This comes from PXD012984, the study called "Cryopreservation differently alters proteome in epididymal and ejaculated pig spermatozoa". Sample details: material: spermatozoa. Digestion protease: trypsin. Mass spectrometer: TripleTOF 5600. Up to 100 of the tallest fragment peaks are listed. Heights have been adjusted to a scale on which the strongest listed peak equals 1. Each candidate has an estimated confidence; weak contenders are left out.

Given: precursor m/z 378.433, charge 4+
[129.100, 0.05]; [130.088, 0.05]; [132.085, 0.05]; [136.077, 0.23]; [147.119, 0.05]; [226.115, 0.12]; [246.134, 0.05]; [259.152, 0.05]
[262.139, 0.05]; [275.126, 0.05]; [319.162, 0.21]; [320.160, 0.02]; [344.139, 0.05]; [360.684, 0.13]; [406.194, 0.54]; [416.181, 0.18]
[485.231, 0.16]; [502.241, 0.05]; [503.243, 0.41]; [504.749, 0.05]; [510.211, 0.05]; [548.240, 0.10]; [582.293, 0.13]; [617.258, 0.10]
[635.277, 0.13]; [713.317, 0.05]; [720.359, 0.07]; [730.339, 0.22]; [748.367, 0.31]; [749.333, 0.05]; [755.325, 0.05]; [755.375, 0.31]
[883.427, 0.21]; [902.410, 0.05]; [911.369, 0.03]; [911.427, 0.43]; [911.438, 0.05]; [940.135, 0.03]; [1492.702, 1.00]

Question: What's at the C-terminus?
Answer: K = lysine.

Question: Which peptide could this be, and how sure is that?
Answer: {"C[+57.0215]LHHSIYPPSGDK": 0.99}

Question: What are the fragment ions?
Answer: y_4 at 406.194; b_7 at 911.427; y_5 at 503.243; b_6 at 748.367; immonium Y at 136.077; b_6-H2O at 730.339; y_3 at 319.162; a_7 at 883.427; y_5-H2O at 485.231; y_6-H2O at 582.293; b_5 at 635.277; b_4 at 548.240; b_5-H2O at 617.258; a_6 at 720.359; y_1-NH3 at 130.088; y_2 at 262.139; internal-HH at 275.126; b_8++ at 504.749

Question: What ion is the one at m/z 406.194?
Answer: The peak at m/z 406.194 is assigned to y_4, which represents the last 4 residues (SGDK), charge 1+.

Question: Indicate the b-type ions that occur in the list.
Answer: b4, b5, b6, b7 and b8.

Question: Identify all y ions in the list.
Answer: y2, y3, y4 and y5.

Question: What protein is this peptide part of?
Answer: A-kinase anchoring protein 4 (AKAP4, A0A286ZWH7), residues 252 to 264.